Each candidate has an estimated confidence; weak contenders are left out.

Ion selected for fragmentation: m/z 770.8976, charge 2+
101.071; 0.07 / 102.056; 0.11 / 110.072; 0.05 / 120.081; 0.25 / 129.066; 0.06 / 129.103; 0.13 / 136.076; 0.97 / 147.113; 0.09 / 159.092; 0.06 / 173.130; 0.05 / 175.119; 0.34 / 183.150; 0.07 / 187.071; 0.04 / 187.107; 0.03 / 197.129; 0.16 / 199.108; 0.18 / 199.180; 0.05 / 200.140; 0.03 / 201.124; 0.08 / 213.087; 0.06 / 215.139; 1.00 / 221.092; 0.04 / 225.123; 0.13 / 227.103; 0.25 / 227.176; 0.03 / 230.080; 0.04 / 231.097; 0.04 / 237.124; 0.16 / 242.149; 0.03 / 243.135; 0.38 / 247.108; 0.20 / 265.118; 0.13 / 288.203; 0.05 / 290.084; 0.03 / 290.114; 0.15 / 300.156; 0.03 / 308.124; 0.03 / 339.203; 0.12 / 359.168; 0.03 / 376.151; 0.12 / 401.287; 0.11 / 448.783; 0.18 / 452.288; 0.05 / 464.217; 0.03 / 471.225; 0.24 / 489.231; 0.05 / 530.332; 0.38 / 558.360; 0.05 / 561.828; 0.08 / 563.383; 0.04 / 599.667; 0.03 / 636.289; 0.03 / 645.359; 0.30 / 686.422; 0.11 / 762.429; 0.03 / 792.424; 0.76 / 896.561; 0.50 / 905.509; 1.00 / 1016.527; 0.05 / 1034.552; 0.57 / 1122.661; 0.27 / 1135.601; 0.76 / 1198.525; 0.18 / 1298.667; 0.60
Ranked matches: {"EIYTELFDELIR": "99%"}
Molecular formula: C71H109N15O23
Calculated mass: 1539.7821 Da
Matched intensity: 69%
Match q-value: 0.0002
Neutral mass: 1539.781 Da
Ion assignments: 102.056 a1; 120.081 immonium F; 136.076 immonium Y; 175.119 y1; 199.180 LI-CO internal; 213.087 TE-H2O internal; 215.139 a2; 225.123 b2-H2O; 227.176 LI internal; 231.097 TE internal; 237.124 YT-CO internal; 243.135 b2; 247.108 YT-H2O internal; 265.118 YT internal; 288.203 y2; 401.287 y3; 489.231 b4-H2O; 530.332 y4; 636.289 b5; 645.359 y5; 792.424 y6; 905.509 y7; 1034.552 y8; 1135.601 y9; 1298.667 y10

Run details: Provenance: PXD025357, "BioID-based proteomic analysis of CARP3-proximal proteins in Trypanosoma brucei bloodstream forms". Sample organism: Trypanosoma brucei. Conditions of this sample: material: cells; time: bloodstream form. The digesting enzyme was trypsin. The data come from Q Exactive. Fragments with a clear isotope pattern were recalculated as singly charged ions.